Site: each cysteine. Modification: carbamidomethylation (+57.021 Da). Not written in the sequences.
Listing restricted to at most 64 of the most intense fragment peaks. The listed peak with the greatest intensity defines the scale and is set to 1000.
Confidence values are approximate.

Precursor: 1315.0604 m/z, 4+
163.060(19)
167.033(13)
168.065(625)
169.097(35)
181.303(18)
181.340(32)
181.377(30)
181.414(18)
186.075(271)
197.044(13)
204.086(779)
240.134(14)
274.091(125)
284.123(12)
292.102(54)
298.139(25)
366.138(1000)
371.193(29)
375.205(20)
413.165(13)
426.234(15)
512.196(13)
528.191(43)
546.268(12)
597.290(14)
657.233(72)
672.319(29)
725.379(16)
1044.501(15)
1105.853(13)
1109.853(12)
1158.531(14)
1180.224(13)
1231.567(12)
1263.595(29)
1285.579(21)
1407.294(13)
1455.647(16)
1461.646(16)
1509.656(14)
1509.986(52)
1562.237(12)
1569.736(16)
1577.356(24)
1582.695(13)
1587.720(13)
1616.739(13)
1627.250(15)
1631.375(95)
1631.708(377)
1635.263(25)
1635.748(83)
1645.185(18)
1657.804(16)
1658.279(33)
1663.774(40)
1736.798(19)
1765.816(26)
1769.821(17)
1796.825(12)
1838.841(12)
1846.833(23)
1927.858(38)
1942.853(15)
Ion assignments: no assignments
Peptide candidates: no confident match
Precursor neutral mass: 5256.212 Da

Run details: Peptides were produced with trypsin as the protease. These are HCD spectra.